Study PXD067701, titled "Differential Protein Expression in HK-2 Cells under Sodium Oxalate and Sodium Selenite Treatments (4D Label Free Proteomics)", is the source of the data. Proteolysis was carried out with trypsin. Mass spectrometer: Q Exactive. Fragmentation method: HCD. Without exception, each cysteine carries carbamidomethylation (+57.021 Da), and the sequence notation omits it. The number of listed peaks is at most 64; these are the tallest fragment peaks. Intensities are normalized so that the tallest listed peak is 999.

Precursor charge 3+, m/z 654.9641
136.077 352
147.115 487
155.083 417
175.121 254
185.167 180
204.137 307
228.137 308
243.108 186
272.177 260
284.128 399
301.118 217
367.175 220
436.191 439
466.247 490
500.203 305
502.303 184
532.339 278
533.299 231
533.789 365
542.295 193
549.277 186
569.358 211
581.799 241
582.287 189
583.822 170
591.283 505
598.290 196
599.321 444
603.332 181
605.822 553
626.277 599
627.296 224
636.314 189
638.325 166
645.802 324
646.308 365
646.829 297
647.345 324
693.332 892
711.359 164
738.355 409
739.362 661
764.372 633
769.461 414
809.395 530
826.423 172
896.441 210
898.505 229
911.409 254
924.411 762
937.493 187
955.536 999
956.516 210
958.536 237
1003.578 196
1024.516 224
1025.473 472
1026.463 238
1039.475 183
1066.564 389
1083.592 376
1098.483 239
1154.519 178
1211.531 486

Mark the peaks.
147.115 is y1 +K | 436.191 is y3 +CE | 549.277 is y4 +I | 636.314 is y5 +S | 693.332 is y6 +G | 764.372 is y7 +A | 924.411 is y8 +C | 367.175 is b3 +HTQ | 466.247 is b4 +V | 626.277 is b5 +C | 739.362 is b6 +I | 911.409 is b8 +N[Deamidated]G | 1039.475 is b9 +Q | 301.118 is internal-N[Deamidated]GQ

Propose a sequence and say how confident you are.
HTQVCIN[Deamidated]GQCAGSICEK (95%)

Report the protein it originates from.
Disintegrin and metalloproteinase domain-containing protein 10 (ADAM10, O14672), residues 558 to 574.

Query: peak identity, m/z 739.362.
Ion: b6. m/z: 739.362. Corresponds to the first 6 residues (HTQVCI), charge 1+.